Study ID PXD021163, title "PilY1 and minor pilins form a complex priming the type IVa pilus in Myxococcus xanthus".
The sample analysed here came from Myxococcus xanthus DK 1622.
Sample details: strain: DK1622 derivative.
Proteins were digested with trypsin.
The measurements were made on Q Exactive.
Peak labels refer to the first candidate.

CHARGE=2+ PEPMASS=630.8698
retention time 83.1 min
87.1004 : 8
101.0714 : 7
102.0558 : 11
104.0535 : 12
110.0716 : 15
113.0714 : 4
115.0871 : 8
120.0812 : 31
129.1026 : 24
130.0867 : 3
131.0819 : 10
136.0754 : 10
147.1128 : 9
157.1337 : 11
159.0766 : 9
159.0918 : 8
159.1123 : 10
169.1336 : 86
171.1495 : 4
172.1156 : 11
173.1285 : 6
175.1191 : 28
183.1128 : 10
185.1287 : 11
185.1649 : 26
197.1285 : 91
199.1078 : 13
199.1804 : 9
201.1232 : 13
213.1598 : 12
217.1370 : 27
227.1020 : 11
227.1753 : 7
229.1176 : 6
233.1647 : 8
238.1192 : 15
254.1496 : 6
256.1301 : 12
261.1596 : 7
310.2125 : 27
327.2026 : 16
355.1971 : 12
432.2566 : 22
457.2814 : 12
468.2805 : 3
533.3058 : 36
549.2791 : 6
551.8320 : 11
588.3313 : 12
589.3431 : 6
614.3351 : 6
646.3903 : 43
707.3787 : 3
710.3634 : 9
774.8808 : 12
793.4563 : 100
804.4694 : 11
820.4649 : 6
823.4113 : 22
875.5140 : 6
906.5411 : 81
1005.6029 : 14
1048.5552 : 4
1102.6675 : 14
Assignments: y1 +R = 175.1191, y4 +GLS = 432.2566, y5 +T = 533.3058, y6 +L = 646.3903, y7 +F = 793.4563, y8 +I = 906.5411, y9 +V = 1005.6029, y10 +P = 1102.6675, y10++ = 551.8320, b2 +GT = 159.0766, b3 +P = 256.1301, b4 +V = 355.1971, b5 +I = 468.2805, b3-H2O = 238.1192, a2 = 131.0819, a4 = 327.2026, internal-PV-CO = 169.1336, internal-LS-CO = 173.1285, internal-LS-H2O = 183.1128, internal-VI-CO = 185.1649, internal-PV = 197.1285, internal-TP = 199.1078, internal-LS = 201.1232, internal-VI = 213.1598, internal-IF-CO = 233.1647, internal-IF = 261.1596, internal-PVI = 310.2125, internal-PVIF = 457.2814, imm F = 120.0812
Leading candidate: GTPVIFLTGLSR
Reliability: almost certain, 99%
Lower-ranked matches: none in contention
Calculated mass: 1259.7238 Da
Mass error: +1.0 ppm
Share of listed intensity explained: 70%
Bonds covered: 8 of 11
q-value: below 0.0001
Species: Myxococcus xanthus
Observed mass: 1259.725 Da
Order not fixed by the main ion series: G1-T2, G9-S11